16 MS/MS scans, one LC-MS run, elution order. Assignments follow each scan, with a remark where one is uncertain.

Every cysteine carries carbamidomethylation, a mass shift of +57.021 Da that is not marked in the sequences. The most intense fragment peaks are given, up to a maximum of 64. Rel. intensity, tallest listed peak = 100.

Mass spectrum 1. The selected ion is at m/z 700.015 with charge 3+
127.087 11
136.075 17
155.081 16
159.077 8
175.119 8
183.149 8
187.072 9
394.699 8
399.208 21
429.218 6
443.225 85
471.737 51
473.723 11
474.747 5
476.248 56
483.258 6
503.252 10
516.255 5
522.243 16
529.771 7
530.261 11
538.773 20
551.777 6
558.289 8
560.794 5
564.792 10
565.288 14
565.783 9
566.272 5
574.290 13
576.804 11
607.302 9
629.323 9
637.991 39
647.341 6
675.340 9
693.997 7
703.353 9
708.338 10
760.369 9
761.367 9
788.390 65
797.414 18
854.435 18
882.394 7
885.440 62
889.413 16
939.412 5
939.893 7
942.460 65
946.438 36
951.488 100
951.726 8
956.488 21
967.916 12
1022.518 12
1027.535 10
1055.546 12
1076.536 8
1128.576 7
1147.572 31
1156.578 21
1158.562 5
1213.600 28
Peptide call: GEP(ox)GPHGIQGPIGPP(ox)GEEGKR (prob. 65%)
Matched peaks:
  443.225 y8(2+)
  942.460 y9
  788.390 y7
  885.440 y8
  471.737 y9(2+)
  637.991 y19(3+)
  946.438 b10
  1213.600 b13
  1156.578 b12
  956.488 y19(2+)
  889.413 b9
  522.243 b11(2+)
  155.081 internal-GP
  1055.546 y10
  473.723 b10(2+)
  576.804 y11(2+)
  127.087 internal-GP-28
  187.072 b2
  761.367 b8
  607.302 b13(2+)
  675.340 y6
  703.353 b15-18(2+)
  175.119 y1
  394.699 y7(2+)
  159.077 a2
  1128.576 a12

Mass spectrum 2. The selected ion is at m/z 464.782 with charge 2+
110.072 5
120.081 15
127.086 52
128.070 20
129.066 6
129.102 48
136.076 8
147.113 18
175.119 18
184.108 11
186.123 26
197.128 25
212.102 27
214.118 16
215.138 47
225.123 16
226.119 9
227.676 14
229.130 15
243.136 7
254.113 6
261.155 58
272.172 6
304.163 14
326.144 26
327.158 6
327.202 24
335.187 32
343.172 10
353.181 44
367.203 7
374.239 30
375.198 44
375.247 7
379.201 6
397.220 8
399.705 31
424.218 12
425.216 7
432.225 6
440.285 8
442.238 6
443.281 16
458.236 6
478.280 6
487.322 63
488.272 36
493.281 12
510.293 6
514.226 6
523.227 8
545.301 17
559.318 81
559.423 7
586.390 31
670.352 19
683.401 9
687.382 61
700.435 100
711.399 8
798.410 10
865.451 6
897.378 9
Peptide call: GK(carb)NVLINK (prob. 85%)
Mods: carbamylation on K2; Elemental formula: C40H73N13O12; Cleavages seen: 6 of 7
Matched peaks:
  700.435 y6
  487.322 y4
  261.155 y2
  129.102 y1-18
  586.390 y5
  374.239 y3
  212.102 b2-17
  326.144 b3-17
  327.202 internal-NVL
  147.113 y1
  229.130 b2
  343.172 b3
  440.285 internal-NVLI
  425.216 b4-17
  442.238 b4

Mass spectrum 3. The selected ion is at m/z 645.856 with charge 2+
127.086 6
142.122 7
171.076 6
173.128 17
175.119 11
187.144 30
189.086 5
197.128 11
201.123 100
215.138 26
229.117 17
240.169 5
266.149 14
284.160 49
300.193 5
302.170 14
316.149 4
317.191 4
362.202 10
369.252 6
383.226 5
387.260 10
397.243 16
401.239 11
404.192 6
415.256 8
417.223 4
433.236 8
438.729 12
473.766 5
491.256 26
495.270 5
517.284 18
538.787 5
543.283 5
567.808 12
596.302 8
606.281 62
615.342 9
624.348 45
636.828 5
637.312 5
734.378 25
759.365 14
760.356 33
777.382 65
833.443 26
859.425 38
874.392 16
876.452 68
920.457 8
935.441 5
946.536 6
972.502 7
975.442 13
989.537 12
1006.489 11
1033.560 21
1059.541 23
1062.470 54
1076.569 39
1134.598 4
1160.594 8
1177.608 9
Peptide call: ITSIVK(carb)DSSAAR (prob. 90%)
Mods: carbamylation on K6; Elemental formula: C53H95N17O20; Cleavages seen: 9 of 11
Matched peaks:
  201.123 internal-SI
  876.452 y8
  777.382 y7
  606.281 y6
  284.160 b3-18
  1076.569 y10
  859.425 y8-17
  760.356 y7-17
  187.144 a2
  491.256 y5
  215.138 b2
  1059.541 y10-17
  173.128 internal-SI-28
  397.243 b4-18
  759.365 y7-18
  302.170 b3
  989.537 y9
  438.729 y8(2+)
  197.128 b2-18
  175.119 y1
  401.239 internal-TSIV
  387.260 a4
  1177.608 y11
  415.256 b4
  1160.594 y11-17
  972.502 y9-17
  171.076 internal-TS-18
  189.086 internal-TS
  495.270 y9(2+)
  538.787 y10(2+)
  300.193 internal-SIV
  317.191 y3

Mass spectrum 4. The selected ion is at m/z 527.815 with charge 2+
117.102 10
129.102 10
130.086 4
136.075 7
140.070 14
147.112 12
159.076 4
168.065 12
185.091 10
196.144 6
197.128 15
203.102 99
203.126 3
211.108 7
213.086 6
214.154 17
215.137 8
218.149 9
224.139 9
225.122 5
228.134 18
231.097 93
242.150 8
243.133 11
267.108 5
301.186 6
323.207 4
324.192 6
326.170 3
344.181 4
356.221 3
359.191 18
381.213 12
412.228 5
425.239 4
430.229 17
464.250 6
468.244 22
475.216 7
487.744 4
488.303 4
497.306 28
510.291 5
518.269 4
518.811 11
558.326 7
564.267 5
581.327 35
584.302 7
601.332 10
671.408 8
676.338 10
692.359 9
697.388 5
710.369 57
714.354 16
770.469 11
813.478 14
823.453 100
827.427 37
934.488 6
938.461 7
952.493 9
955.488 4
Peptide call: unidentified

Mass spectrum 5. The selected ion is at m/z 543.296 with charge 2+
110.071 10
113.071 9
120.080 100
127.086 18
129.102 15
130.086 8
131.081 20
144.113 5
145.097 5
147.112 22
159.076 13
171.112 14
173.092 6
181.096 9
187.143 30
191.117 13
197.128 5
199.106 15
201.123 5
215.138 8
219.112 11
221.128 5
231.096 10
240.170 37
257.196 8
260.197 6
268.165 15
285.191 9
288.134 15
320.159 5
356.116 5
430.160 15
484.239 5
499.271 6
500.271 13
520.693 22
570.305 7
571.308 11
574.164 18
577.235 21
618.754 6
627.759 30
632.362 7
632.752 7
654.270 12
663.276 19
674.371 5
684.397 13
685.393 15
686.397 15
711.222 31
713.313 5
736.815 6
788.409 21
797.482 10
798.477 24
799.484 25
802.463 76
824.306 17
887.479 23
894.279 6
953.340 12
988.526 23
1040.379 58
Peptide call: PTVNADDLLK (prob. 90%)
Mods: none; Elemental formula: C47H80N12O17; Cleavages seen: 7 of 9
Matched peaks:
  887.479 y8
  988.526 y9
  147.112 y1
  788.409 y7
  199.106 b2
  129.102 y1-18
  171.112 a2
  181.096 b2-18
  130.086 y1-17
  260.197 y2
  713.313 b7
  674.371 y6

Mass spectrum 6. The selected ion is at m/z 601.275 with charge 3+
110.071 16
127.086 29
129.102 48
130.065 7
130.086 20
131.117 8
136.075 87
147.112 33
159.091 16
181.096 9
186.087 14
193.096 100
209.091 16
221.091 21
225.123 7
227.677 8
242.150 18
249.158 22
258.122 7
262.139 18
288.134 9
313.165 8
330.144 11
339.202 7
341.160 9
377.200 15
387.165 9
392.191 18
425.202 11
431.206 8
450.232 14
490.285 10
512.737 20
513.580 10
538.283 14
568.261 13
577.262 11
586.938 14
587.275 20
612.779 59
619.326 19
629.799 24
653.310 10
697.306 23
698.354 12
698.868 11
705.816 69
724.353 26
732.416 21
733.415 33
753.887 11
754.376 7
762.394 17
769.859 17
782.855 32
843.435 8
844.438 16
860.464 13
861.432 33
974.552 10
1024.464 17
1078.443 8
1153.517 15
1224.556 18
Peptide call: GYK(carb)WAEYHADIYDK (prob. 90%)
Mods: carbamylation on K3; Elemental formula: C84H112N20O25; Cleavages seen: 12 of 13
Matched peaks:
  193.096 a2
  136.075 imm Y
  705.816 y11(2+)
  612.779 y10(2+)
  129.102 y1-18
  147.112 y1
  782.855 y12-17(2+)
  724.353 y6
  697.306 y11-17(2+)
  221.091 b2
  512.737 y8(2+)
  130.086 y1-17
  262.139 y2
  1224.556 y10
  392.191 b3
  1024.464 y8
  159.091 imm W
  110.071 imm H
  1153.517 y9
  538.283 y4
  568.261 y9-18(2+)
  425.202 y3
  577.262 y9(2+)
  653.310 y5
  387.165 internal-WAE
  431.206 y7(2+)
  258.122 internal-WA

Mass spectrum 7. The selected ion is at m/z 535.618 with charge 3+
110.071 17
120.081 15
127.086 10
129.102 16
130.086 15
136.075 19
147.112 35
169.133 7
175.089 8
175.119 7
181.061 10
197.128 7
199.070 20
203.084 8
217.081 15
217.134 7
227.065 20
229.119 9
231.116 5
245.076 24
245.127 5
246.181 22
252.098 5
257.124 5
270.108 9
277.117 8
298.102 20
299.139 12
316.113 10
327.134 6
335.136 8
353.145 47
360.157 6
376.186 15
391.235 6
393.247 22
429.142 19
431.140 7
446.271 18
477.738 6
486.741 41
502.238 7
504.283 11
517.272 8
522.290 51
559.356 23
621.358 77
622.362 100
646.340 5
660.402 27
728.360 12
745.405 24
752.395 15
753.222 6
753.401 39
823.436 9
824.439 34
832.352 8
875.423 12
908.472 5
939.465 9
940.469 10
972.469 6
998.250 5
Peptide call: IK(carb)GCTDNLTLTVAR (prob. 30%) / (carb)-IKGCTDNLTLTVAR (prob. 10%)
Matched peaks under the best match:
  660.402 y6
  559.356 y5
  446.271 y4
  832.352 b7
  502.238 b4
  175.119 y1

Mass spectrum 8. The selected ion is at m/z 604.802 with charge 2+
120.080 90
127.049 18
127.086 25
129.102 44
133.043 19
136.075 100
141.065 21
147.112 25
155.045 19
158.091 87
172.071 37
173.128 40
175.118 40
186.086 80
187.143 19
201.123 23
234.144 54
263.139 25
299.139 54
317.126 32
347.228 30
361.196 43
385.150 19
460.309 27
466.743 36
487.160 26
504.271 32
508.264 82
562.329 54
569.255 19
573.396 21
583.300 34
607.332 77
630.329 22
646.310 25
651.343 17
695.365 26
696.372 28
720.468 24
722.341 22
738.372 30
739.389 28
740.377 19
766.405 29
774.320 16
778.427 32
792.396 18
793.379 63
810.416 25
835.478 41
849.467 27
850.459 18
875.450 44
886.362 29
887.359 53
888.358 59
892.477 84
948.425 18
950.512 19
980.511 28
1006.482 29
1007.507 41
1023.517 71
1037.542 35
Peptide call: NAMNK(carb)VFWR (prob. 90%)
Mods: carbamylation on K5; Elemental formula: C54H81N17O13S; Cleavages seen: 7 of 8
Matched peaks:
  120.080 imm F
  158.091 a2
  892.477 y6
  508.264 y3
  186.086 b2
  607.332 y4
  1023.517 y7
  875.450 y6-17
  361.196 y2
  175.118 y1
  778.427 y5
  317.126 b3
  1006.482 y7-17

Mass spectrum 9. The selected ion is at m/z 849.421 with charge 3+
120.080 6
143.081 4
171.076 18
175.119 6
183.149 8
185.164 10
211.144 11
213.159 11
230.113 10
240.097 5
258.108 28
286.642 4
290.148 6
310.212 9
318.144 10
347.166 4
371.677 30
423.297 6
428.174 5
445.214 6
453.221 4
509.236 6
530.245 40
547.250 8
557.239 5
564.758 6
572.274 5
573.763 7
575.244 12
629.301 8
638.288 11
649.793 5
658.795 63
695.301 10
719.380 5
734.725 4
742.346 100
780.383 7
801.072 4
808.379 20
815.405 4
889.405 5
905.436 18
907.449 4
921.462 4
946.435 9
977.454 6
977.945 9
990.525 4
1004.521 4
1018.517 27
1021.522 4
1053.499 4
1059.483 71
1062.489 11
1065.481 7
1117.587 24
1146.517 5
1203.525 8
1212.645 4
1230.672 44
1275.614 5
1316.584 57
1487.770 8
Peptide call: IVPLP(ox)GPP(ox)GAEGLP(ox)GSP(ox)GFP(ox)GPQGDR (prob. 70%)
Matched peaks:
  742.346 y7
  1059.483 y10
  658.795 y13(2+)
  1316.584 y13
  1230.672 b13
  530.245 y10(2+)
  371.677 y7(2+)
  258.108 internal-GAE
  1117.587 b12
  171.076 internal-P(ox)G
  575.244 internal-P(ox)GSP(ox)GF
  1062.489 y22(2+)
  211.144 internal-PL
  213.159 b2
  318.144 internal-P(ox)GF
  185.164 a2
  946.435 y9
  310.212 b3
  183.149 internal-PL-28
  629.301 y6
  1487.770 b16
  573.763 y11(2+)
  290.148 y2
  120.080 imm F
  423.297 b4
  977.454 y20(2+)
  445.214 y8(2+)
  175.119 y1
  509.236 internal-P(ox)GPP(ox)GA
  564.758 y11-18(2+)
  240.097 internal-GAE-18
  1146.517 y11
  572.274 y5
  428.174 internal-P(ox)GAEG
  649.793 y13-18(2+)
  347.166 y3
  286.642 y5(2+)
  143.081 internal-P(ox)G-28

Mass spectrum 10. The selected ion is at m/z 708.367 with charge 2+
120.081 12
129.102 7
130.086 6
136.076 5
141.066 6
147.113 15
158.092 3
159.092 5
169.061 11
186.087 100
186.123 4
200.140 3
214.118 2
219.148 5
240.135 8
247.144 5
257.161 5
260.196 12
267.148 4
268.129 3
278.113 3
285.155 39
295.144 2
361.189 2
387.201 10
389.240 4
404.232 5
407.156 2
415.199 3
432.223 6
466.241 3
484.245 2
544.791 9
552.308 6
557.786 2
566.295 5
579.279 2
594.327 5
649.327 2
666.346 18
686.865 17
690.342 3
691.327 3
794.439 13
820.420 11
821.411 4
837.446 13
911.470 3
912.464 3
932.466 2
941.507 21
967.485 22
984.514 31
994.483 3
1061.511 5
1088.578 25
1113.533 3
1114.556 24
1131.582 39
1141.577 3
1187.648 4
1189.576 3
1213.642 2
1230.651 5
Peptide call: ANVFFK(carb)NYEIK (prob. 90%)
Mods: carbamylation on K6; Elemental formula: C67H98N16O18; Cleavages seen: 9 of 10
Matched peaks:
  186.087 b2
  1131.582 y8
  285.155 b3
  984.514 y7
  1114.556 y8-17
  967.485 y7-17
  666.346 y5
  147.113 y1
  837.446 y6
  120.081 imm F
  260.196 y2
  820.420 y6-17
  169.061 b2-17
  129.102 y1-18
  552.308 y4
  432.223 b4
  130.086 y1-17
  257.161 a3
  219.148 internal-VF-28
  566.295 y8(2+)
  1230.651 y9
  404.232 a4
  247.144 internal-VF
  136.076 imm Y
  267.148 b3-18
  389.240 y3
  186.123 internal-NV-28
  268.129 b3-17
  415.199 b4-17
  158.092 a2
  278.113 internal-NY
  466.241 internal-FFK(carb)
  295.144 internal-FF
  214.118 internal-NV
  407.156 internal-NYE
  361.189 internal-NVF
  484.245 y7-17(2+)
  557.786 y8-17(2+)

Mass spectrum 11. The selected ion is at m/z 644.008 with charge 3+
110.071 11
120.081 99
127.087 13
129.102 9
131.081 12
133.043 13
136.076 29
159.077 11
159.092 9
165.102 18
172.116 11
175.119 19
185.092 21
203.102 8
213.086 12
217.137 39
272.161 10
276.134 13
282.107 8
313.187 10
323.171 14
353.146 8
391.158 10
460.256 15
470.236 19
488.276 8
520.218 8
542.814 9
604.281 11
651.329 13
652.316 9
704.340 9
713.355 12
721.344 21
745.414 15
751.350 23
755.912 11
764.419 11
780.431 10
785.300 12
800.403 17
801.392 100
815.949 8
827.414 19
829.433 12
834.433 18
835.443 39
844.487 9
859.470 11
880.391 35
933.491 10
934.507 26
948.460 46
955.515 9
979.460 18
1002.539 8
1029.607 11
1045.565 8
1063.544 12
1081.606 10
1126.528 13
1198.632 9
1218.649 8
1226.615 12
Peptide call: DPSAVAK(carb)HFVALSTNTTK (prob. 85%)
Mods: carbamylation on K7; Elemental formula: C84H136N24O28; Cleavages seen: 9 of 17
Matched peaks:
  120.081 imm F
  835.443 y8
  934.507 y9
  185.092 a2
  979.460 b9-17
  651.329 y6
  213.086 b2
  859.470 y16(2+)
  764.419 y7
  110.071 imm H
  272.161 internal-ALS
  780.431 y14(2+)
  1081.606 y10
  129.102 y1-18
  282.107 b3-18
  353.146 b4-18
  1218.649 y11
  815.949 y15(2+)

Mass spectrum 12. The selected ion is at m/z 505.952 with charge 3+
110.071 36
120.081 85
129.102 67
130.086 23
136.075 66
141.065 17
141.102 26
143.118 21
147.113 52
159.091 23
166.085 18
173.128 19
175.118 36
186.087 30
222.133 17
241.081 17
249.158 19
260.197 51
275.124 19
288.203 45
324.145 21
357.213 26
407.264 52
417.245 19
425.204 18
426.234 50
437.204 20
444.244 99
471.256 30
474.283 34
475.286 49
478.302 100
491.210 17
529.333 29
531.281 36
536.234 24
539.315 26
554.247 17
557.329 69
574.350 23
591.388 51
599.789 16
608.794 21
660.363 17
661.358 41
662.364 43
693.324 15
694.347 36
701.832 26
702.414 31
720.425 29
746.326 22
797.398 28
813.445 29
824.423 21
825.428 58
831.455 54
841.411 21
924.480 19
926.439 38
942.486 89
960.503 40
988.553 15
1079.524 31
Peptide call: KVESLQE(-h2o)EIAFLK (prob. 60%) / KVESLQEE(-h2o)IAFLK (prob. 30%)
Matched peaks under the best match:
  478.302 y4
  444.244 b4
  942.486 y8-17
  120.081 imm F
  557.329 b5
  129.102 y1-18
  831.455 y7
  407.264 y3
  147.113 y1
  260.197 y2
  591.388 y5
  426.234 b4-18
  702.414 y6-18
  471.256 y8-18(2+)
  720.425 y6
  813.445 y7-18
  529.333 a5
  539.315 b5-18
  357.213 b3
  130.086 y1-17
  425.204 internal-E(-h2o)EIA
  241.081 internal-E(-h2o)E

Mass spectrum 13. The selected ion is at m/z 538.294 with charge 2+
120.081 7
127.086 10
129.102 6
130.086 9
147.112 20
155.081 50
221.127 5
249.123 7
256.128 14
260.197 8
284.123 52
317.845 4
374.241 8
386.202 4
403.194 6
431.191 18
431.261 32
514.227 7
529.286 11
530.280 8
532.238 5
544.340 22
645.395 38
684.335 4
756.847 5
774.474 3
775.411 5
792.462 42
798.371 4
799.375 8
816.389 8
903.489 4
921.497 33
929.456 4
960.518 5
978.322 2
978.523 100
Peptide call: PGEFTLGNIK (prob. 99%)
Mods: none; Elemental formula: C49H78N12O15; Cleavages seen: 9 of 9
Matched peaks:
  978.523 y9
  284.123 b3
  155.081 b2
  792.462 y7
  645.395 y6
  921.497 y8
  431.261 y4
  544.340 y5
  147.112 y1
  431.191 b4
  256.128 a3
  529.286 prec-18(2+)
  127.086 a2
  130.086 y1-17
  816.389 b8
  260.197 y2
  374.241 y3
  514.227 b5-18
  120.081 imm F
  249.123 internal-FT
  403.194 a4
  129.102 y1-18
  221.127 internal-FT-28
  960.518 y9-18
  532.238 b5
  798.371 b8-18
  684.335 b7-18
  386.202 internal-TLGN
  903.489 y8-18

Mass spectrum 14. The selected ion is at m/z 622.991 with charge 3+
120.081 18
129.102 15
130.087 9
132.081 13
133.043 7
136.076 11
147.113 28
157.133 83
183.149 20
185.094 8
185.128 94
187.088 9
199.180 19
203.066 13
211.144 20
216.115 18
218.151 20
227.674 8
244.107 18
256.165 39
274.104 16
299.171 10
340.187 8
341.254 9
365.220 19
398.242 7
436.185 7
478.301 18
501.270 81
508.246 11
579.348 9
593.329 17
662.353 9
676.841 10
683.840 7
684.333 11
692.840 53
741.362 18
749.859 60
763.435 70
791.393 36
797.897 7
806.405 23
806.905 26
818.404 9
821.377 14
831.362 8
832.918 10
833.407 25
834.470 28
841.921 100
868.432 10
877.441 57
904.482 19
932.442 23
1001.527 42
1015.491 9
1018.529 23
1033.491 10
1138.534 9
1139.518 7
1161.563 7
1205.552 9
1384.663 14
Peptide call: LAALNPESNTAGLDIFAK + a sodium ion in place of a proton (+21.982 Da) (site open) (prob. 90%)
Matched peaks:
  841.921 y16(2+)
  185.128 b2
  157.133 a2
  763.435 y7
  749.859 y14(2+)
  877.441 y17(2+)
  692.840 y13(2+)
  256.165 b3
  147.113 y1
  834.470 y8
  806.905 y15(2+) 13C
  833.407 y16-17(2+)
  806.405 y15(2+)
  932.442 b9
  218.151 y2
  365.220 y3
  120.081 imm F
  478.301 y4
  593.329 y5
  129.102 y1-18
  1384.663 y13
  684.333 y13-17(2+)
  868.432 y17-18(2+)
  832.918 y16-18(2+)
  299.171 internal-ALN
  1033.491 b10
  130.087 y1-17
  818.404 b8
  1015.491 b10-18
  683.840 y13-18(2+)
  797.897 y15-17(2+)
  1161.563 b12

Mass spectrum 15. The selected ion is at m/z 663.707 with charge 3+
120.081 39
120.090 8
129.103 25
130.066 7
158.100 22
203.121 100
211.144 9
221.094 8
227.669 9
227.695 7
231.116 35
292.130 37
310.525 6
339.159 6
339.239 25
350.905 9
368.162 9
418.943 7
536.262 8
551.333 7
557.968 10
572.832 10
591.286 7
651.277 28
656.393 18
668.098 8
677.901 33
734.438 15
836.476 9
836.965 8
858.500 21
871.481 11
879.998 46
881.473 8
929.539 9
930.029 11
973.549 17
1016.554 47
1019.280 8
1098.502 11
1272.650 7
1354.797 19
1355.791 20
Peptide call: no reliable match

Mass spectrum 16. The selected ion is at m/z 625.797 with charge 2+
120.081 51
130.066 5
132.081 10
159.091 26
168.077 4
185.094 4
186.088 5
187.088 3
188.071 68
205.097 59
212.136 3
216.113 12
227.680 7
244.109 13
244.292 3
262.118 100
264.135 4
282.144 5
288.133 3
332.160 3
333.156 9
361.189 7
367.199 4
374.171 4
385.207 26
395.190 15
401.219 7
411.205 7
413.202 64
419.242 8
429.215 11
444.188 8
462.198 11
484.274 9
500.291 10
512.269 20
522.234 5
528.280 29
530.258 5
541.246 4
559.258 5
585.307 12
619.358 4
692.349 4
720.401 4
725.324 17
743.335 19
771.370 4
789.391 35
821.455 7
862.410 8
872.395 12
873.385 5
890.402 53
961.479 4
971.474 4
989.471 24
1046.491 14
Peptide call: QGFEPPSFVGW (prob. 99%)
Mods: none; Elemental formula: C61H79N13O16; Cleavages seen: 8 of 10
Matched peaks:
  262.118 y2
  205.097 y1
  890.402 b8
  120.081 imm F
  789.391 y7
  528.280 internal-PPSFV
  159.091 imm W
  989.471 b9
  743.335 b7
  725.324 b7-18
  1046.491 b10
  244.109 y2-18
  872.395 b8-18
  429.215 internal-PPSF
  462.198 b4
  333.156 b3
  444.188 b4-18
  862.410 a8
  361.189 y3
  282.144 internal-PPS
  186.088 b2
  559.258 b5
  873.385 b8-17
  961.479 a9
  264.135 internal-PPS-18
  185.094 internal-PS
  374.171 internal-FEP
  168.077 b2-18
  541.246 b5-18
  332.160 internal-PSF
  187.088 y1-18

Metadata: Organism of origin: Homo sapiens. Proteomic analysis of colon biopsy tissue from ulcerative colitis patients, comparing responders and non-responders to infliximab, and severe versus mild disease without infliximab history. The aim is to identify candidate drug targets and predictors of non-response to infliximab. Recorded for this sample: material: colon biopsy tissue; clinical group: severe ulcerative colitis; treatment: none (no infliximab history). Cleavage enzyme: trypsin. Spectra from Orbitrap Exploris 480, fragmentation method HCD.